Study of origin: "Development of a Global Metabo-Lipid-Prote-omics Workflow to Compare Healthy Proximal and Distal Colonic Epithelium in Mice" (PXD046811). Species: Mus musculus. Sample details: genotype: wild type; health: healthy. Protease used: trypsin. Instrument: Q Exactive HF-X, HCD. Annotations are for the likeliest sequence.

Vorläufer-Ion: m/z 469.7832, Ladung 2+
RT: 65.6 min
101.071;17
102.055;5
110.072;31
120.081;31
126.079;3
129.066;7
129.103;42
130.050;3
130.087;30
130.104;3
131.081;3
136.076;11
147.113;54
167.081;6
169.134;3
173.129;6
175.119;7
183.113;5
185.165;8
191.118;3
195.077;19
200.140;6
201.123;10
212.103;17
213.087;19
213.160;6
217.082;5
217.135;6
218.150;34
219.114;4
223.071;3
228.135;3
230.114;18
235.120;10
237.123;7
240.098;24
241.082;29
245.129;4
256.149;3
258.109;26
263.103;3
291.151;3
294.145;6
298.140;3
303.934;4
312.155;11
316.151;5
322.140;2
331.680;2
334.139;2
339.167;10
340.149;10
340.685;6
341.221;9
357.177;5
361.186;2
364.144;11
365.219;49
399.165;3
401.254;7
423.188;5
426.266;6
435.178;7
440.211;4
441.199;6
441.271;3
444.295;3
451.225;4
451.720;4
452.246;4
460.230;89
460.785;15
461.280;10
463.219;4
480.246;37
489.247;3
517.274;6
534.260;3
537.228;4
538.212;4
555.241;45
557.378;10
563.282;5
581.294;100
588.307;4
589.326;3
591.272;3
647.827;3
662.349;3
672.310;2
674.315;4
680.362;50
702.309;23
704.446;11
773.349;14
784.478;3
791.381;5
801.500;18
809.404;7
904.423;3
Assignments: 175.119 is y1; 444.295 is y4; 557.378 is y5; 704.446 is y6; 801.500 is y7; 401.254 is y7++; 235.120 is b2; 784.478 is y7-NH3; 110.072 is imm. H; 120.081 is imm. F
Putative peptide: HPFLVGLR
Estimated probability: 90%
Theoretical neutral mass: 937.5498 Da | Error: +2.2 ppm | Intensity explained: 11% | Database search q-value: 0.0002 | Protein match: Serine/threonine-protein kinase Sgk2 (Sgk2, Q9QZS5) | Position in protein: 93-100 | Order taken from the database: V5-L7